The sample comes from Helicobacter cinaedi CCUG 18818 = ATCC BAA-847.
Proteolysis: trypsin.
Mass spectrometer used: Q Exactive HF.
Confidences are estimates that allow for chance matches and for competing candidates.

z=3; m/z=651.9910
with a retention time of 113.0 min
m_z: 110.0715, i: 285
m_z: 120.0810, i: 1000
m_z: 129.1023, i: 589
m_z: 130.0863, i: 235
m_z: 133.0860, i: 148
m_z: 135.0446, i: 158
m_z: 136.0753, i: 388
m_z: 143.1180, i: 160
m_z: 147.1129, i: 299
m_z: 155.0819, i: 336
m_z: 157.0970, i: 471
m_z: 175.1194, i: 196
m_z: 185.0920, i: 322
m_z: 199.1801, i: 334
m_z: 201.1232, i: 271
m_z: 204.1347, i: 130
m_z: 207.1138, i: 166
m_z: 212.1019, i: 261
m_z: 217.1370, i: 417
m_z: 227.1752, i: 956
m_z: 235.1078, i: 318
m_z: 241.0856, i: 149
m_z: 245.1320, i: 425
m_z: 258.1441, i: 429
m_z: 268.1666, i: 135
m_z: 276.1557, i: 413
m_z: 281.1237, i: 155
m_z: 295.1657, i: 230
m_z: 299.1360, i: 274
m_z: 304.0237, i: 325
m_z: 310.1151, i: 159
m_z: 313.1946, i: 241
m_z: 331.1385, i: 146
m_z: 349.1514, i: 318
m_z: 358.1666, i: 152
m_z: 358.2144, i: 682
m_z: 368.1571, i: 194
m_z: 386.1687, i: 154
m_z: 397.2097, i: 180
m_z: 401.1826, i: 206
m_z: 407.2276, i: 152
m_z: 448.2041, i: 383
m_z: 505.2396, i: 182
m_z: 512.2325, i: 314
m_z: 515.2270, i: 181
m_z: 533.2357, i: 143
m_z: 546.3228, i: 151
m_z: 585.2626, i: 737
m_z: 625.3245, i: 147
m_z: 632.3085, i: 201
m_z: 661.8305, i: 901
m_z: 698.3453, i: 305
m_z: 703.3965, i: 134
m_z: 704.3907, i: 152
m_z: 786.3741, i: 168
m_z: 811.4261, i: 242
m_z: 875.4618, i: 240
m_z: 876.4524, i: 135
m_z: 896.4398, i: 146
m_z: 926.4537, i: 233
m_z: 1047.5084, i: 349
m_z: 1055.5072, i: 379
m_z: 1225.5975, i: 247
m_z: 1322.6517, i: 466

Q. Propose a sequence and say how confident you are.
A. SPNSFVPGIEDLLHGN(+0.98)EK (near certain, 98%)

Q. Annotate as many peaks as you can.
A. 110.0715 Imm-H; 120.0810 Imm-F; 129.1023 y1-H2O; 130.0863 y1-NH3; 147.1129 y1; 155.0819 int PG; 157.0970 a2; 185.0920 b2; 199.1801 int LL-CO; 207.1138 int SF-CO; 212.1019 int PN; 227.1752 int LL; 235.1078 int SF; 258.1441 y2-H2O; 268.1666 int PGI; 276.1557 y2; 281.1237 b3-H2O; 299.1360 b3; 310.1151 int HGN(+0.98); 331.1385 int NSF-H2O; 349.1514 int NSF; 368.1571 b4-H2O; 386.1687 b4; 397.2097 y7-H2O++; 448.2041 y4; 505.2396 a5; 512.2325 int PGIED; 515.2270 b5-H2O; 533.2357 b5; 585.2626 y5; 632.3085 b6; 661.8305 y12++; 698.3453 y6; 786.3741 b8; 811.4261 y7; 926.4537 y8; 1055.5072 y9; 1225.5975 y11; 1322.6517 y12

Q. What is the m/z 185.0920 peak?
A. Identity of m/z 185.0920: b2 - the first 2 residues (SP), charge 1+.